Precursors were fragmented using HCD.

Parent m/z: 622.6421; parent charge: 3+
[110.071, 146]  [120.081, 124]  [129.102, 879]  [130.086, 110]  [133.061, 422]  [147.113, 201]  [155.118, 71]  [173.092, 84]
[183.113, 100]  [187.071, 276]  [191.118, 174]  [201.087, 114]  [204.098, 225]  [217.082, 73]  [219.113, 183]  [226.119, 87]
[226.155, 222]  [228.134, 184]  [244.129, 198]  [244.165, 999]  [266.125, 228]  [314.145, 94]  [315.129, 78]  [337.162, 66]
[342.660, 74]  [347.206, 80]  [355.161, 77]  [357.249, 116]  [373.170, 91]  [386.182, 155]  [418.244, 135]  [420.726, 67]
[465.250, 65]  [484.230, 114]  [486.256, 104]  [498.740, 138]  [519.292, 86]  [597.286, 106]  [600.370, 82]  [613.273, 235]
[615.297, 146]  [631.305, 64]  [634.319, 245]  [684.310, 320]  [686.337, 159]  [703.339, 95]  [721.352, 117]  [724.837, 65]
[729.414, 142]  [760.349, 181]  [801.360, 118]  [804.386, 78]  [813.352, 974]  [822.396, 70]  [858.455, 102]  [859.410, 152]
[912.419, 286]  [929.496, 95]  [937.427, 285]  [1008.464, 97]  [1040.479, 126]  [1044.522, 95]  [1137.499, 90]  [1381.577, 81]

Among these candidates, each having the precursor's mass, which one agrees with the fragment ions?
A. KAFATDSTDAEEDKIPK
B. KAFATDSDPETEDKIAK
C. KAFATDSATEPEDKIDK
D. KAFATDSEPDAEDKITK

A, sequence KAFATDSTDAEEDKIPK.

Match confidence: near certain, 99%
Peaks accounted for: y1 +K (147.113) | y2 +P (244.165) | y3 +I (357.249) | y5 +DK (600.370) | y6 +E (729.414) | y7 +E (858.455) | y8 +A (929.496) | y8(2+) (465.250) | y9 +D (1044.522) | y13(2+) (724.837) | b3 +KAF (347.206) | b4 +A (418.244) | b5 +T (519.292) | b6 +D (634.319) | b7 +S (721.352) | b8 +T (822.396) | b9 +D (937.427) | b10 +A (1008.464) | b11 +E (1137.499) | b13 +ED (1381.577) | y1-H2O (129.102) | y1-NH3 (130.086) | y2-H2O (226.155) | y7-H2O(2+) (420.726) | b2-NH3 (183.113) | b7-H2O (703.339) | b8-H2O (804.386) | int(EDK-H2O) (355.161) | int(EDK) (373.170) | int(EDKI) (486.256) | Imm-F (120.081)